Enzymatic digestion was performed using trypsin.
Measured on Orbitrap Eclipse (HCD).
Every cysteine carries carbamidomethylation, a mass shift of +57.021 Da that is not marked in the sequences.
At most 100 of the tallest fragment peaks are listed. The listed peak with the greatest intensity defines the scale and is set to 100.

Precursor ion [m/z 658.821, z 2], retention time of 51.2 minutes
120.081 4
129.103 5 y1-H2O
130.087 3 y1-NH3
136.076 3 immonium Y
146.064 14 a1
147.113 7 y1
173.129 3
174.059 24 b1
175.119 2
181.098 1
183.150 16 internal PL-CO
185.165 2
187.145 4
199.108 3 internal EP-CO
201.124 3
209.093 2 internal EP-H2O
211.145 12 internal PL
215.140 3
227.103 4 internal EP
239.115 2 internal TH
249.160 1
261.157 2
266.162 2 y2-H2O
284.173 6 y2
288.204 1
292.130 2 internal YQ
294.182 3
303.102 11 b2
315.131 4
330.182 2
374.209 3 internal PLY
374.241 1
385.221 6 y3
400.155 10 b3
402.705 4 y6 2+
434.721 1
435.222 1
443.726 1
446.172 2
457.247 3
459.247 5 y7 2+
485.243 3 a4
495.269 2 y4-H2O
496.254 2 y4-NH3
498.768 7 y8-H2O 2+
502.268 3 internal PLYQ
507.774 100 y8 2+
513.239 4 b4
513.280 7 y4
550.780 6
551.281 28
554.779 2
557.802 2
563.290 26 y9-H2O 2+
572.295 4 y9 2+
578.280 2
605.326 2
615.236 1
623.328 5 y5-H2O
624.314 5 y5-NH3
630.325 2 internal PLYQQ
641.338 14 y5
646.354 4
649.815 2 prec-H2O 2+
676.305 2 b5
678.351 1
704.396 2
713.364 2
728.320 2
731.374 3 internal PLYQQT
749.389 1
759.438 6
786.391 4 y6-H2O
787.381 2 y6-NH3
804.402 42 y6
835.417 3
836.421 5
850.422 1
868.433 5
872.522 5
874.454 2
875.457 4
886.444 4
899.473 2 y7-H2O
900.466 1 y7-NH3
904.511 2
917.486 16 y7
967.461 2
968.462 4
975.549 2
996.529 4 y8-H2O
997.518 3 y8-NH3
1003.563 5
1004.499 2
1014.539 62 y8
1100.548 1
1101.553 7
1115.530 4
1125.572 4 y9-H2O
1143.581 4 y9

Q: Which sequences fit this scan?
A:
- (ac)-MEPLYQQTHK (99%)
Apparently also in the isolation window: DAQMLIEDVKR/2 at m/z 659.35, with 175.119 y1; 315.131 b3; 446.172 b4; 646.354 y5; 759.438 y6; 872.522 y7; 1003.563 y8